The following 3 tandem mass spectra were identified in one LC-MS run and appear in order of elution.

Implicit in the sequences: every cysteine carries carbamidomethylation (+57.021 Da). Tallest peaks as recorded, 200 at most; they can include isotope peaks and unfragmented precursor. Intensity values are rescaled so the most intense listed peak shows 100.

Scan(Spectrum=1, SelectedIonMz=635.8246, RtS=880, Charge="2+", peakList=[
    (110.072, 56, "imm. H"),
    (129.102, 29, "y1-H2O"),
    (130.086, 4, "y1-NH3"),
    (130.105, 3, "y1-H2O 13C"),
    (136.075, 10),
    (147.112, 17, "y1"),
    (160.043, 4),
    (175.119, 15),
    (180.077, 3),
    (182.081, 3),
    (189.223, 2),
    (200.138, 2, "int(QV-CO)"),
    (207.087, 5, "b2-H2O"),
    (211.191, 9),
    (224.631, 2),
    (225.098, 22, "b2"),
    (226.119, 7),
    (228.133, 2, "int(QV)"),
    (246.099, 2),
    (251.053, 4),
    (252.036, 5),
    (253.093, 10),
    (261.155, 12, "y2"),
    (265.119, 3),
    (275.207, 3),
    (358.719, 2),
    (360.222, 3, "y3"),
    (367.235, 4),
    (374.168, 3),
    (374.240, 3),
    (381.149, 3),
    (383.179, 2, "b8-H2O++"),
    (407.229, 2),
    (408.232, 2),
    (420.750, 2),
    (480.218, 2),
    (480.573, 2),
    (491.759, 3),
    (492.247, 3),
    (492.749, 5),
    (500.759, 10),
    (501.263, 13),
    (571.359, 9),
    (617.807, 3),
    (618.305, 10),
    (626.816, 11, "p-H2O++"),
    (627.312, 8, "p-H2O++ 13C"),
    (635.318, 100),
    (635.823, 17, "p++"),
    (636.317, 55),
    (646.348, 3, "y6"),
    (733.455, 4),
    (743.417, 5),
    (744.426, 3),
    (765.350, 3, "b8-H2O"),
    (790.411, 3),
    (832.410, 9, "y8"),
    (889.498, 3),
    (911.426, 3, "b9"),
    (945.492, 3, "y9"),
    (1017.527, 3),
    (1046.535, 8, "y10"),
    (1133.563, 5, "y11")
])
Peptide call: HSTIGEGTQVNK [high, 99%]

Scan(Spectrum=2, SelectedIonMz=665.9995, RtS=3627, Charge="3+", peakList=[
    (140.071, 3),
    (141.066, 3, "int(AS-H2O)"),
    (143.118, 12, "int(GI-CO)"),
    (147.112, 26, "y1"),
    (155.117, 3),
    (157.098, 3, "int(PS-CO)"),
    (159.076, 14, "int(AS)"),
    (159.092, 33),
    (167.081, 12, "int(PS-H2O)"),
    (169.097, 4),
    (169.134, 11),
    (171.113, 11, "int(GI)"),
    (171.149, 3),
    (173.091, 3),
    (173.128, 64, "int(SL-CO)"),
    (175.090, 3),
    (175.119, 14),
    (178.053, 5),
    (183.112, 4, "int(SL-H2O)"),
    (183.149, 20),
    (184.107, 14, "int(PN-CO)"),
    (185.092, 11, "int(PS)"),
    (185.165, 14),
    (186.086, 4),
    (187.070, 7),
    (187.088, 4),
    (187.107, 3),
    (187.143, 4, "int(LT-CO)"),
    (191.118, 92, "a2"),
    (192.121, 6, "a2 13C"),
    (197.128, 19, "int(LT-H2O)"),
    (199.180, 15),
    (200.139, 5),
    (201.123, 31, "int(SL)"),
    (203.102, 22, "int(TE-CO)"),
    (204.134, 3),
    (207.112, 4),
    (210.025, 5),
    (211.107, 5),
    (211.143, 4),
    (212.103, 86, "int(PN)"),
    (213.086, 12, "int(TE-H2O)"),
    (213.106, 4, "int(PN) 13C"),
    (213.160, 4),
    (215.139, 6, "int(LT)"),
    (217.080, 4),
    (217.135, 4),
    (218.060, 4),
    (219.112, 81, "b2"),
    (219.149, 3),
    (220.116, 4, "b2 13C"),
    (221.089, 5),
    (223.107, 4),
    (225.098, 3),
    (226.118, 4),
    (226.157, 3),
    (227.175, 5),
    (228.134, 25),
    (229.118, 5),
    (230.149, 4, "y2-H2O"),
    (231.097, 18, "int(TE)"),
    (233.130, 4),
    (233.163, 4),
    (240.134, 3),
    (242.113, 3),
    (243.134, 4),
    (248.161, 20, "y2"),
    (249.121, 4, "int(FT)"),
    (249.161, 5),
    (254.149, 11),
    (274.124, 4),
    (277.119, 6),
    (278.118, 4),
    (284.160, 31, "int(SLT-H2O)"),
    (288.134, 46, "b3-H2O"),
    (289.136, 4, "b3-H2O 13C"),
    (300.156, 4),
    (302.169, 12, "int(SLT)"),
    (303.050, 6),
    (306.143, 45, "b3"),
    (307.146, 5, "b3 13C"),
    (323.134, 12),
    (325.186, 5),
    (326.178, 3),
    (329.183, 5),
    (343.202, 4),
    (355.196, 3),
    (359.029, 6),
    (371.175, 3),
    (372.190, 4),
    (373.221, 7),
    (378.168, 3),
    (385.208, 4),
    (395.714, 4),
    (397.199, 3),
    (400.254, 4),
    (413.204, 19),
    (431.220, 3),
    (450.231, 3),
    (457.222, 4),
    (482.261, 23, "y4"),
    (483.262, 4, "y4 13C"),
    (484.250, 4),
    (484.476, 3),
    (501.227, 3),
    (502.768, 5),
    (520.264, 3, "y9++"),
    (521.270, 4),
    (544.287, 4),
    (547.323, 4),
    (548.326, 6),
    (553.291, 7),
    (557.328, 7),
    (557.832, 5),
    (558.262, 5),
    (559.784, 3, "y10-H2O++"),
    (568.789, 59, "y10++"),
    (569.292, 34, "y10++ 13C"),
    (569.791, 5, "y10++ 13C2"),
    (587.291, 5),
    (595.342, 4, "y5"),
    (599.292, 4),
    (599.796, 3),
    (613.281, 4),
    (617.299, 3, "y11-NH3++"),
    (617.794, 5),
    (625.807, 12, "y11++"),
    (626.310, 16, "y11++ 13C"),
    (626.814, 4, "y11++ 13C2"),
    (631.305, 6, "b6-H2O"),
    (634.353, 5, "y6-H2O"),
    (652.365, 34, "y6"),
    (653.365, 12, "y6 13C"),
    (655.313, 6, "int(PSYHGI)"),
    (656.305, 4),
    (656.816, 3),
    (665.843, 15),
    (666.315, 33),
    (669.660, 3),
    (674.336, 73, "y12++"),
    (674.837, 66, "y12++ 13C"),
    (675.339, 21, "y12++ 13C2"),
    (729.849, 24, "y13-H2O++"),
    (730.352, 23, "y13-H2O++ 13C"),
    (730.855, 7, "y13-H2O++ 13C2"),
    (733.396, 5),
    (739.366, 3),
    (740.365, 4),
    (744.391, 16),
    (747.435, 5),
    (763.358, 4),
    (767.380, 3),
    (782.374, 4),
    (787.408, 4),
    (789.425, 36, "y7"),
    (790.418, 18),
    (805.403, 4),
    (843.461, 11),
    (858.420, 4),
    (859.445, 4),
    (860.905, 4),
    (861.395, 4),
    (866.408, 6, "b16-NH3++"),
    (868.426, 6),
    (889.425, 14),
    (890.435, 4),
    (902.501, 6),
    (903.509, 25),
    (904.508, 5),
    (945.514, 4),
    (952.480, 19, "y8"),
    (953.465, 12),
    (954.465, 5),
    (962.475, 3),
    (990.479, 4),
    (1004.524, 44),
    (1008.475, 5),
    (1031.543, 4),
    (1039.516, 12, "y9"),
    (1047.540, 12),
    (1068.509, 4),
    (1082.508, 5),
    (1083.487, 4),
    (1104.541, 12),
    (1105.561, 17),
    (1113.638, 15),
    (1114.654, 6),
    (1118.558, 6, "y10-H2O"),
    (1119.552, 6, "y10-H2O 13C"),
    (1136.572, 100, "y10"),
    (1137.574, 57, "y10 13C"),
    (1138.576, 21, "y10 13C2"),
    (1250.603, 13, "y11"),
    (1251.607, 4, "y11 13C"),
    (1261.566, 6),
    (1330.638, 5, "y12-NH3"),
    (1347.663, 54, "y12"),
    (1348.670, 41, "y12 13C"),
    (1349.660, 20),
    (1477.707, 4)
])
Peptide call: FASLTEPNPSYHGISFTK [high, 99%]

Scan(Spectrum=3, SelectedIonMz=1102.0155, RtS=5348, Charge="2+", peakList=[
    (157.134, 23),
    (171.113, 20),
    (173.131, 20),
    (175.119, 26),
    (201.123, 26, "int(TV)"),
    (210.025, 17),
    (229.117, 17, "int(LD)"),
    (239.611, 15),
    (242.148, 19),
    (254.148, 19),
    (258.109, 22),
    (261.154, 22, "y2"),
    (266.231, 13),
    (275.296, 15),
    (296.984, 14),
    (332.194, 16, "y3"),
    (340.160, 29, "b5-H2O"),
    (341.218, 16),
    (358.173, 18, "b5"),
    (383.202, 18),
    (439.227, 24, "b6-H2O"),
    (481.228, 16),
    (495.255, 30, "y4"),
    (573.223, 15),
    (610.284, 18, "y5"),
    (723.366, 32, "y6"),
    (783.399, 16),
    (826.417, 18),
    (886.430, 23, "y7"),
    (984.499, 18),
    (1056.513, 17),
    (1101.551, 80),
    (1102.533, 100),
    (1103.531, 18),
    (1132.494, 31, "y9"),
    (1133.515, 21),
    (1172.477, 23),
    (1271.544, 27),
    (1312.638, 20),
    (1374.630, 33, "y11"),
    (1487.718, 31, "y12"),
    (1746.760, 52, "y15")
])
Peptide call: AAGGTVGDSLLEMDYLDYANK [high, 99%]

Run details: Digestion: trypsin. Acquisition was done on Q Exactive HF.